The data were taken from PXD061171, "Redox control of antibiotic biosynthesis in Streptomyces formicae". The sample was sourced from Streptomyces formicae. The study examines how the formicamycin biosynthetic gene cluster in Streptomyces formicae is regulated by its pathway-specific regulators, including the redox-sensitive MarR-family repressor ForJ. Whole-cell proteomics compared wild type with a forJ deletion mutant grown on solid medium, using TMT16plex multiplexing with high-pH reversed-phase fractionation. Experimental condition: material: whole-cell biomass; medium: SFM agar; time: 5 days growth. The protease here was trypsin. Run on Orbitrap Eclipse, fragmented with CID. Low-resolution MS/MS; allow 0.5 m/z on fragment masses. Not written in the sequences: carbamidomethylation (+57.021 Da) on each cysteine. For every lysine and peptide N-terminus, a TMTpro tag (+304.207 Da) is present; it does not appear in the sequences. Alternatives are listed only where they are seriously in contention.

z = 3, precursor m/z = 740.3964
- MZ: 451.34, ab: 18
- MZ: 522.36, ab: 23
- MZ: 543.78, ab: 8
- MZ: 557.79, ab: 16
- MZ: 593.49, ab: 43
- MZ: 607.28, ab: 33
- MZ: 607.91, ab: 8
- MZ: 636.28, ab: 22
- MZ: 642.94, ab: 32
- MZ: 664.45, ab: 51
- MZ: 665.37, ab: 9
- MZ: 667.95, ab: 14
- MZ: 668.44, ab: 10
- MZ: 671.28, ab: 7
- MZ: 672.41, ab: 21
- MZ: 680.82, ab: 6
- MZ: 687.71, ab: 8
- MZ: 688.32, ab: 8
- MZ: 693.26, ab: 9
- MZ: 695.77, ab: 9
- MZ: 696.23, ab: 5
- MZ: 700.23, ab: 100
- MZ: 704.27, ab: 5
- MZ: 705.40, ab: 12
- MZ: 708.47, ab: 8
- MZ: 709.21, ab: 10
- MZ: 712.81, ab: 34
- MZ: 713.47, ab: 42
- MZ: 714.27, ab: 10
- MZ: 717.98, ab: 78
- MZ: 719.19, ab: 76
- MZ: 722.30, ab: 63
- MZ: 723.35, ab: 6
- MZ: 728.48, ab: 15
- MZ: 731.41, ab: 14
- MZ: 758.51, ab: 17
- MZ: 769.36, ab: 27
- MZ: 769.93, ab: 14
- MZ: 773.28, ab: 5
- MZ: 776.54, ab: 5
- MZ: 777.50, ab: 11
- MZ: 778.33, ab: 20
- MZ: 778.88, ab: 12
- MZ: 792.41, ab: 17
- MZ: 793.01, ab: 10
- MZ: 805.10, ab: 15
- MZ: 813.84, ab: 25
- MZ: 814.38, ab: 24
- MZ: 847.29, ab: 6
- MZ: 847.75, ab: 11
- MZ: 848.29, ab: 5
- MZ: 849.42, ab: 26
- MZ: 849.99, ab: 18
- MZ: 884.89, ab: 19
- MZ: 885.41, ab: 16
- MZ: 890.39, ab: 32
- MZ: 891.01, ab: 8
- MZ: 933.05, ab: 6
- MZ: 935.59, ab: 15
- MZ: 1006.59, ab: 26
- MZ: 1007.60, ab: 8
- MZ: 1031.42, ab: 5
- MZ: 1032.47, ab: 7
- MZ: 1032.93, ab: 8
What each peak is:
y1 +K: 451.34
y2 +A: 522.36
y3 +A: 593.49
y4 +A: 664.45
y5 +I: 777.50
y7 +GT: 935.59
y8 +A: 1006.59
y13²⁺: 792.41
b3 +ESD: 636.28
b4 +H: 773.28
b7²⁺ +GM(ox)H: 557.79
b8²⁺ +V: 607.28
b9²⁺ +A: 642.94
b10²⁺ +G: 671.28
b11²⁺ +T: 722.30
b12²⁺ +I: 778.33
b13²⁺ +A: 813.84
b14²⁺ +A: 849.42
b11-H2O²⁺: 712.81
b12-H2O²⁺: 769.36
b13-H2O²⁺: 805.10
y4 iso1: 665.37
y8 iso1: 1007.60
Proposed peptide: ESDHGM(ox)HVAGTIAAAK, 98%
PTMs: oxidation on M6; Molecular formula: C82[13C]14H157N23[15N]4O30S; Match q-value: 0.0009; Protein: Secreted subtilisin-like protease (KY5_1732, A0A291Q4P7); Protein positions: 231-246; Species: Streptomyces formicae; Observed mass: 2218.167 Da; Order not shown by the fragments: E1-D3, G5-H7